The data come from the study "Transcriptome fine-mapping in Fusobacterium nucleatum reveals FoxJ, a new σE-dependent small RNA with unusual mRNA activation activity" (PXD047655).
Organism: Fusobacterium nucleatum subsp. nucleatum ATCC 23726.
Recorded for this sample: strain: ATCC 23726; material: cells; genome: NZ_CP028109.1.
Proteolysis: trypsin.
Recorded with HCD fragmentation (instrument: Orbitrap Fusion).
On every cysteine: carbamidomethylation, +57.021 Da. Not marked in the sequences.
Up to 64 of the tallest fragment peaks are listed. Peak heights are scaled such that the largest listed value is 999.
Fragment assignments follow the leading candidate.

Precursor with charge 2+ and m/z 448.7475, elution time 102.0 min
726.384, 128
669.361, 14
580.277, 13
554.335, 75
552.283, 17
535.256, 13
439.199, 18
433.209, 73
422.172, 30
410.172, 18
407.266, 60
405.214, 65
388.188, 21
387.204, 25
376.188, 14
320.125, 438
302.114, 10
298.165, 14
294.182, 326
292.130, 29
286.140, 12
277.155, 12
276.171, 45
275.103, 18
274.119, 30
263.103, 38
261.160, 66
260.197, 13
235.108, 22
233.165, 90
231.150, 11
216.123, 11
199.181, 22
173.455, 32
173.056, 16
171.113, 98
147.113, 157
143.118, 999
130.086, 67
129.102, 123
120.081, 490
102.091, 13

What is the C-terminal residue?
It is lysine (K).

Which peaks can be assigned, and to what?
y1 at 147.113; y2 at 294.182; y3 at 407.266; y4 at 554.335; y5 at 669.361; y6 at 726.384; b2 at 171.113; y1-18 at 129.102; y1-17 at 130.086; y2-18 at 276.171; y2-17 at 277.155; a2 at 143.118; int GD at 173.056; int FL-28 at 233.165; int DF-28 at 235.108; int FL at 261.160; int DF at 263.103; int LGD at 286.140; int GDF at 320.125; int DFL at 376.188; int LGDF at 433.209; imm F at 120.081

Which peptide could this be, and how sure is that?
GLGDFLFK
Est. probability: 0.99
Could also be: none

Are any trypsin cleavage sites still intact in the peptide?
None present.

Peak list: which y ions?
y1, y2, y3, y4, y5 and y6.

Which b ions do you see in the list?
b2.

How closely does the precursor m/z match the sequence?
The expected m/z is 448.7475, making the error +0.1 ppm.